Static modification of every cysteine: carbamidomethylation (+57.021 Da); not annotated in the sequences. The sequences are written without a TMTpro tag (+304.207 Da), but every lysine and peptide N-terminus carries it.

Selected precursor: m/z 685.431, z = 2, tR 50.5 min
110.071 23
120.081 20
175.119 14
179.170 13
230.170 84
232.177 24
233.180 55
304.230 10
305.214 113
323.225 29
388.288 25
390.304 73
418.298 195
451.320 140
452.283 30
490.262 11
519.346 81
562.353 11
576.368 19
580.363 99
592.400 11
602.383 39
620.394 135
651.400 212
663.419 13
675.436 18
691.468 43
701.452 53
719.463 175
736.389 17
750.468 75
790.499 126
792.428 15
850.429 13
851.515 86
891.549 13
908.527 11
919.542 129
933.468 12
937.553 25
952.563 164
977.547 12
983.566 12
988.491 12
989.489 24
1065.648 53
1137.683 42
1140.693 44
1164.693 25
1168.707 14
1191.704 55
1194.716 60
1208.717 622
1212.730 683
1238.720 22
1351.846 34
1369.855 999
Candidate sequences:
1. LTTVAEK (prob. 0.99)
Mods: only the fixed ones | Molecular formula: C49[13C]14H110N10[15N]4O18 | Monoisotopic mass: 1368.8474 Da | Matched intensity: 58% | From protein: CAP-Gly domain-containing linker protein 2 (Clip2, O55156) | Species: Rattus norvegicus
Fragment assignments:
- y1+, 451.320
- y2+, 580.363
- y3+, 651.400
- y4+, 750.468
- y5+, 851.515
- y6+, 952.563
- b1+, 418.298
- b2+, 519.346
- b3+, 620.394
- b4+, 719.463
- b5+, 790.499
- b6+, 919.542
- y2-H2O+, 562.353
- b3-H2O+, 602.383
- b4-H2O+, 701.452
- a1+, 390.304
- a3+, 592.400
- a4+, 691.468
- a6+, 891.549
- precursor+, 1369.855
- tag ion, 305.214

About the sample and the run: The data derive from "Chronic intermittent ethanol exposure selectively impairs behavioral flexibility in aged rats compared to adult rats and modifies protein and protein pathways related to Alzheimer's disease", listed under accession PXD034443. Sample species: Rattus norvegicus. Experimental condition: material: hippocampus; time: aged (70 weeks old at start); tmt mix: ethanol gavage and water gavage rats; fraction: 9. Proteolysis: trypsin. The instrument used was Q Exactive HF.